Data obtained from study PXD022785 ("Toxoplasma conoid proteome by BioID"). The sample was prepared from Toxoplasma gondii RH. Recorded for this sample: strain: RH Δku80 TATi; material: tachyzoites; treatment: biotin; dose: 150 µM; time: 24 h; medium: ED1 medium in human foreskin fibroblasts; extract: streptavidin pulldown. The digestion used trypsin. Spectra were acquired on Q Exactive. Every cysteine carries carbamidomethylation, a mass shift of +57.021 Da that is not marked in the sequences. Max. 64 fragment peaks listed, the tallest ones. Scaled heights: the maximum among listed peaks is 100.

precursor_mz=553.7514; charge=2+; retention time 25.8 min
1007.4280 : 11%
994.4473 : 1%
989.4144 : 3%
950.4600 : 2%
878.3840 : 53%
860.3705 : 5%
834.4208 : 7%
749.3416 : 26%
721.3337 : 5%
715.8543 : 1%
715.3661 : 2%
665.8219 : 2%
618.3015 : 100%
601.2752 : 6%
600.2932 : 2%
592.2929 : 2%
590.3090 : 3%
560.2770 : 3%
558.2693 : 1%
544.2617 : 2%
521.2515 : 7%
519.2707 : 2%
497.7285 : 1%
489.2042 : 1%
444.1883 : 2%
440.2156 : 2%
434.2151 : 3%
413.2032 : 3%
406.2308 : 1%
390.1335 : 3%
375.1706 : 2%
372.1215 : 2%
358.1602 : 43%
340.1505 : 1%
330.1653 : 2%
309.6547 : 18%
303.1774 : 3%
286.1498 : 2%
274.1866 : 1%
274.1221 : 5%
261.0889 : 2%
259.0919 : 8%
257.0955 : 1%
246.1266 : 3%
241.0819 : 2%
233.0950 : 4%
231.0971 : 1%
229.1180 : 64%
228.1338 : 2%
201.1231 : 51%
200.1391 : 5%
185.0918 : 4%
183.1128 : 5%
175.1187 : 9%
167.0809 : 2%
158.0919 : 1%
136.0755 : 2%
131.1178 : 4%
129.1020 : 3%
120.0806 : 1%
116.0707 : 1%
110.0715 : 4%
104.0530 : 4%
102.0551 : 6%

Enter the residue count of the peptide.
It contains 9 residues.

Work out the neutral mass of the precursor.
Evaluating 2 × (m/z − 1.00728) gives 1105.488 Da.

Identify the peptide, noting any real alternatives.
  VEEMPSMQR: confident

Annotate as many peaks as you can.
Imm-E	102.0551
Imm-M	104.0530
y1-NH3	158.0919
internal-PS-H2O	167.0809
y1	175.1187
internal-PS	185.0918
a2	201.1231
b2	229.1180
internal-EE-CO	231.0971
internal-EM-CO	233.0950
internal-EE-H2O	241.0819
internal-EE	259.0919
internal-EM	261.0889
y2-NH3	286.1498
y2	303.1774
y5++	309.6547
a3	330.1653
b3-H2O	340.1505
b3	358.1602
internal-EEM-H2O	372.1215
y6++	375.1706
internal-EEM	390.1335
y3	434.2151
internal-PSMQ	444.1883
b4	489.2042
y4	521.2515
y5-H2O	600.2932
y5-NH3	601.2752
y5	618.3015
y6	749.3416
y7-H2O	860.3705
y7	878.3840
y8-H2O	989.4144
y8	1007.4280